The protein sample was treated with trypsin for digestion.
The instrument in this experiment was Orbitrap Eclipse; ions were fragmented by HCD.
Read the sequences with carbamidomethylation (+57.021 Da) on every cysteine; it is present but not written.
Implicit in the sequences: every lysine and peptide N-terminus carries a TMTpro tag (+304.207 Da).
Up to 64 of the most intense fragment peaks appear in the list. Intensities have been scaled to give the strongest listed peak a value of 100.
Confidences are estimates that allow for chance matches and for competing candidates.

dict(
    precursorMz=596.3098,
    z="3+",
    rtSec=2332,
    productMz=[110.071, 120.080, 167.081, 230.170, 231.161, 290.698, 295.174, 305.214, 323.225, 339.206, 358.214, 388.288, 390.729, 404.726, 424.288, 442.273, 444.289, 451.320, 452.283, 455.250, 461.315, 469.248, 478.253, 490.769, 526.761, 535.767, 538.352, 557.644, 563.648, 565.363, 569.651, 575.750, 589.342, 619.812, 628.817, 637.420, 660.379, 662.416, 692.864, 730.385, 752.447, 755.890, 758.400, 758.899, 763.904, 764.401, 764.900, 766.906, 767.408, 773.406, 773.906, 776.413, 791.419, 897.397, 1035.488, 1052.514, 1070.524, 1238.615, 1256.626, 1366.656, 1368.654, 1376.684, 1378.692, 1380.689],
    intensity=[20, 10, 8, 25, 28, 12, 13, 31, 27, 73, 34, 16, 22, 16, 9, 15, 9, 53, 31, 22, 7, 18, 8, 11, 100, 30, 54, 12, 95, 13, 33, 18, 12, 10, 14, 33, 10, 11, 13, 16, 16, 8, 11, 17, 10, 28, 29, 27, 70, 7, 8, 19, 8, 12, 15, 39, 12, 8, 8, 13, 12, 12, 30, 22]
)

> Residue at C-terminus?
Lysine (K).

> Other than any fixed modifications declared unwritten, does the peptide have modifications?
The answer is yes: phosphorylation on S3.

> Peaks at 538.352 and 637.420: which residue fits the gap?
The gap comes to 99.068. The residue that fits is valine (V), residue mass 99.068.

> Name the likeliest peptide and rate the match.
RFS[+79.9663]MEDVSK - 90%

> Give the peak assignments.
imm(F) = 120.080, b1++ = 231.161, intact tag = 305.214, b3-H3PO4++ = 339.206, b4-H3PO4++ = 404.726, y1+ = 451.320, b1+ = 461.315, b5-H3PO4++ = 469.248, b6-H3PO4++ = 526.761, y2+ = 538.352, parent-H3PO4+++ = 563.648, b6++ = 575.750, b8-H3PO4++ = 619.812, y3+ = 637.420, y4+ = 752.447, b6-H3PO4+ = 1052.514, b8-H3PO4+ = 1238.615